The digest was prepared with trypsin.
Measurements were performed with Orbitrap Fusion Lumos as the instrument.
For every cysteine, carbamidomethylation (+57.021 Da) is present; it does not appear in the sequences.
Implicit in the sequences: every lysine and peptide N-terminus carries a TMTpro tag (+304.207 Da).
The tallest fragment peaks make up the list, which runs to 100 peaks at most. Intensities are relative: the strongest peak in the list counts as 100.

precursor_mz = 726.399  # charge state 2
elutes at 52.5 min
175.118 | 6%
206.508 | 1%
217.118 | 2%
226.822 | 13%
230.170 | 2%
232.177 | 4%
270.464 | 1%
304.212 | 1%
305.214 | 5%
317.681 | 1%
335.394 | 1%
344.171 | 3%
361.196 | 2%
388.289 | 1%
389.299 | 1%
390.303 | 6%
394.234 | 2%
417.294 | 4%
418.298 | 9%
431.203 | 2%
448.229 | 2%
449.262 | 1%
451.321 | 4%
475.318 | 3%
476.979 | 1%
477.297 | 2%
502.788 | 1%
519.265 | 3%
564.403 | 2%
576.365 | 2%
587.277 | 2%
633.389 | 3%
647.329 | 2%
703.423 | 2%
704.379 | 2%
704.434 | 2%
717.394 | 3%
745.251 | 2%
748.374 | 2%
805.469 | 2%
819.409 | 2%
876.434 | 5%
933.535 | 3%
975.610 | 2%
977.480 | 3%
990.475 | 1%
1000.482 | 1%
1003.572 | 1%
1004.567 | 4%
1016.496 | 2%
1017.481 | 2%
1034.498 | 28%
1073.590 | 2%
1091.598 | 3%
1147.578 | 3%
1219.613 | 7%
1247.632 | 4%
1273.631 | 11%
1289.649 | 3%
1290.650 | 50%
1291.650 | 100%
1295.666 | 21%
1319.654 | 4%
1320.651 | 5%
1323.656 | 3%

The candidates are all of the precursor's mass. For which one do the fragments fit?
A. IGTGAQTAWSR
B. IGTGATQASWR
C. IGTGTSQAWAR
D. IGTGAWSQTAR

B, peptide IGTGATQASWR. Matched b and y ion counts: 15 for A, 19 for B, 9 for C and 11 for D.

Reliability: confident
Ion assignments:
175.118	y1
305.214	cleaved tag
344.171	y2-NH3
361.196	y2
390.303	a1
418.298	b1
431.203	y3-NH3
448.229	y3
475.318	b2
519.265	y4
576.365	b3
633.389	b4
647.329	y5
704.434	b5
717.394	precursor-H2O²⁺
748.374	y6
805.469	b6
819.409	y7
876.434	y8
933.535	b7
977.480	y9
1004.567	b8
1016.496	y10-H2O
1017.481	y10-NH3
1034.498	y10
1073.590	b9-H2O
1091.598	b9